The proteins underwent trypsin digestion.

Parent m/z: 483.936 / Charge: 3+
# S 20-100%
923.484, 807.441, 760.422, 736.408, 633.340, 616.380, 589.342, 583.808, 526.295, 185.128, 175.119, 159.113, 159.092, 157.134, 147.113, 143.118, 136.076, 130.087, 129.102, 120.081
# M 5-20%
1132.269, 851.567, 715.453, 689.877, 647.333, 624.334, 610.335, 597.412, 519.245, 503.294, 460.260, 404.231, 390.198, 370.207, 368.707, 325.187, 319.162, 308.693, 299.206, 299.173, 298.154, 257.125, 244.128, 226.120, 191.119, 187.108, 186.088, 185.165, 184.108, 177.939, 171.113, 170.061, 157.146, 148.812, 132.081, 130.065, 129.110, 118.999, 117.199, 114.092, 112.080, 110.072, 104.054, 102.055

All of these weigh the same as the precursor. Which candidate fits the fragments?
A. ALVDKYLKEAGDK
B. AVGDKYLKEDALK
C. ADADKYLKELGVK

It is A, ALVDKYLKEAGDK. A count of matched b and y ions gives 12 for A, 3 for B and 2 for C.

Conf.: 99%
Fragment ions: y1-H2O (129.102) | a2 (157.134) | y11++ (633.340) | y9++ (526.295) | y10++ (583.808) | b2 (185.128) | y8 (923.484) | imm(Y) (136.076) | y1 (147.113) | y7 (760.422) | y1-NH3 (130.087) | y12+++ (460.260) | imm(E) (102.055) | y6 (647.333) | y2-H2O (244.128) | y4 (390.198) | y12++ (689.877) | y3 (319.162) | y11-H2O++ (624.334) | y5 (519.245)